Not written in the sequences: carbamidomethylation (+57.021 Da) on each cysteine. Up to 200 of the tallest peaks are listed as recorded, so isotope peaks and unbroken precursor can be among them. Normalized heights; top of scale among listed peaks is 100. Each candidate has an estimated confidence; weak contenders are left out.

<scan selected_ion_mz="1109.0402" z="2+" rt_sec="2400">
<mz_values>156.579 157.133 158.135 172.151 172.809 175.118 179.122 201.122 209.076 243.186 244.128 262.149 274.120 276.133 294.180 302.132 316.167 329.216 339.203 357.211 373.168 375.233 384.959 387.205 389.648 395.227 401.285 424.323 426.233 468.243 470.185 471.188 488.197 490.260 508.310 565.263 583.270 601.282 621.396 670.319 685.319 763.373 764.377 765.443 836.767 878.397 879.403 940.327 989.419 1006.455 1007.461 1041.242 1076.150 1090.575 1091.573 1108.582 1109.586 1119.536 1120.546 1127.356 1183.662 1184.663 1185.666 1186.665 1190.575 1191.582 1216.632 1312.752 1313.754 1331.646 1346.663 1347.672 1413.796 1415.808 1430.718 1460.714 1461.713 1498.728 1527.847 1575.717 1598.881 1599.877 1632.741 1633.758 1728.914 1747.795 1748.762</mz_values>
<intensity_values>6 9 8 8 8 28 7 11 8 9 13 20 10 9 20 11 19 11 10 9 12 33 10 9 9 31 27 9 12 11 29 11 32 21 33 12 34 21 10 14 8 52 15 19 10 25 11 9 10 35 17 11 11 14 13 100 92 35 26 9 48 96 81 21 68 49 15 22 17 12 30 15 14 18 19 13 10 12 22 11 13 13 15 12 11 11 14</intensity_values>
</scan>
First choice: ISVGLDGDNGVALQDCIDISR
Reliability: high
Elemental formula: C91H153N27O35S
Monoisotopic mass: 2216.0743 Da
Matched intensity: 34%
Protein: Ribosome maturation factor RimP (rimP, A5FJF7)
Taxon: Flavobacterium johnsoniae
Order not fixed by the main ion series: I1-S2, V3-G4, G10-V11, C16-I17
Ions assigned:
y(1): 175.12
b(2): 201.12
SVG internal: 244.13
y(2): 262.15
a(4): 329.22
b(4)-H2O: 339.20
b(4): 357.21
y(3): 375.23
y(4): 490.26
y(6): 763.37
y(6) iso1: 764.38
y(7): 878.40
y(7) iso1: 879.40
y(8)-NH3: 989.42
y(8): 1006.46
y(8) iso1: 1007.46
y(9): 1119.54
y(9) iso1: 1120.55
y(10): 1190.58
y(10) iso1: 1191.58
y(12): 1346.66
y(12) iso1: 1347.67
y(13): 1460.71
y(13) iso1: 1461.71
y(14): 1575.72
y(15): 1632.74
y(15) iso1: 1633.76
y(16): 1747.80
Probable co-eluting peptide: AIMATEANTKPTNLIEDILR, 2+, precursor 1107.59. Ions: b(3) 316.17, b(4) 387.21, y(3) 401.29, y(10) 1183.66

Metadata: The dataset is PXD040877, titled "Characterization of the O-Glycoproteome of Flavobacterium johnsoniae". Derived from Flavobacterium johnsoniae UW101. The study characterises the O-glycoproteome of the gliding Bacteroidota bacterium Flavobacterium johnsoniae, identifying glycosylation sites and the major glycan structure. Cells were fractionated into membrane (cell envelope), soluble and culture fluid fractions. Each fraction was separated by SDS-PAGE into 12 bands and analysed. Conditions of this sample: strain: UW101; material: soluble fraction; extract: SDS-PAGE gel bands, trypsin digest. The protease used was trypsin. Mass spectrometer used: Orbitrap Fusion Lumos.